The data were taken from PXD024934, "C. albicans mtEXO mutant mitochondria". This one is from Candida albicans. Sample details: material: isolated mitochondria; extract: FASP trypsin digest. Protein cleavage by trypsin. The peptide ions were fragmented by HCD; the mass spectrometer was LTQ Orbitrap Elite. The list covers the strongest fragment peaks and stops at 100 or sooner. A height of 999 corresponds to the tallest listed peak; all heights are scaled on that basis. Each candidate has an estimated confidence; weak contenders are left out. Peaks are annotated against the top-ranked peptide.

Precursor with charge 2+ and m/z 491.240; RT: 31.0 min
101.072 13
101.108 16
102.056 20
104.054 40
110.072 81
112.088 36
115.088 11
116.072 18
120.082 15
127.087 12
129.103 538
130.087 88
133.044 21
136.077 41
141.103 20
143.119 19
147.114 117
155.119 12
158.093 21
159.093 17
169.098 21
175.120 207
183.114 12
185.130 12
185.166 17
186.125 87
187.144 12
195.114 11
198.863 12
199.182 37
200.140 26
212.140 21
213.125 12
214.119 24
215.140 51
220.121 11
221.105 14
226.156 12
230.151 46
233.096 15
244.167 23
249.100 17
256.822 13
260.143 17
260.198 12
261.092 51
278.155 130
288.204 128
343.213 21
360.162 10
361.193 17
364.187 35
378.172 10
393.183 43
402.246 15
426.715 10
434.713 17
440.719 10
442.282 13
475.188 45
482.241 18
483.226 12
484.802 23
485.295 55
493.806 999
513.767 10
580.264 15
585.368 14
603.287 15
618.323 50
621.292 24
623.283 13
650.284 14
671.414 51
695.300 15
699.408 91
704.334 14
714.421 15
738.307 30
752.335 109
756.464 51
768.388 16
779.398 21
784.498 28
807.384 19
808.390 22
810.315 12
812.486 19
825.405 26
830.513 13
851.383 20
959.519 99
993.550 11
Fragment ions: 101.108 (K immonium), 102.056 (E immonium), 104.054 (M immonium), 129.103 (y1-H2O), 130.087 (y1-NH3), 147.114 (y1), 212.140 (b2-H2O), 213.125 (b2-NH3), 230.151 (b2), 260.143 (y2-H2O), 278.155 (y2), 361.193 (b3), 393.183 (y3), 440.719 (y7++), 482.241 (p-H2O++), 603.287 (y5-H2O), 621.292 (y5), 704.334 (b6), 752.335 (y6)
Putative IDs:
  TKMEVDMK (probable)
Modified residues: none; Molecular formula: C40H72N10O14S2; Intensity explained: 29%; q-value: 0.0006; Organism: Candida albicans; Residues whose order the peaks leave open: E4-V5